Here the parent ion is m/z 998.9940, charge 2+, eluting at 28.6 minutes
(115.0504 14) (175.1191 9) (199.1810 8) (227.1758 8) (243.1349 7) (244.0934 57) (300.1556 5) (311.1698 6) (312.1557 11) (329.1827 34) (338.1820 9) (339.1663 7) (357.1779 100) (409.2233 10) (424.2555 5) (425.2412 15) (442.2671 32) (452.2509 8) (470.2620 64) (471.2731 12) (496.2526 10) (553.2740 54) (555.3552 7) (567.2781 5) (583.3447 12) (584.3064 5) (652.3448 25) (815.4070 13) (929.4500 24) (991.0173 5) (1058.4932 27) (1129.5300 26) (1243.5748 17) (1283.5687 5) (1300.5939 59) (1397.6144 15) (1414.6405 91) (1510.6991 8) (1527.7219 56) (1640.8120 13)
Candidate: GGEIIINGNAENYVGSAYR - 99%
PTMs: none
Calculated monoisotopic mass: 1995.9650 Da
Precursor mass error: +4.2 ppm
Bond coverage: 17 of 18
Source protein: Tungsten-containing formylmethanofuran dehydrogenase 2 subunit C (fwdC, P0CW43)
Residues whose order the peaks leave open: none
What each peak is: 175.1191: y(1), 338.1820: y(2), 409.2233: y(3), 496.2526: y(4), 553.2740: y(5), 652.3448: y(6), 815.4070: y(7), 929.4500: y(8), 1058.4932: y(9), 1129.5300: y(10), 1243.5748: y(11), 1300.5939: y(12), 1414.6405: y(13), 1527.7219: y(14), 1640.8120: y(15), 115.0504: b(2), 244.0934: b(3), 357.1779: b(4), 470.2620: b(5), 583.3447: b(6), 1283.5687: y(12)-NH3, 1397.6144: y(13)-NH3, 1510.6991: y(14)-NH3, 339.1663: b(4)-H2O, 452.2509: b(5)-H2O, 329.1827: a(4), 442.2671: a(5), 555.3552: a(6), 199.1810: int II-CO, 227.1758: int II, 243.1349: int EI, 300.1556: int GEI

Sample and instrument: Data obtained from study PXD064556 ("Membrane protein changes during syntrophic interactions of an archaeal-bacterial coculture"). The study covers Nitratidesulfovibrio vulgaris str. Hildenborough and Methanococcus maripaludis S2. Recorded for this sample: treatment: monoculture; material: whole cells; medium: CCMA medium, anaerobic, 37 °C; time: stationary phase. The proteins underwent trypsin digestion. Run on Orbitrap Exploris 480, fragmented with HCD.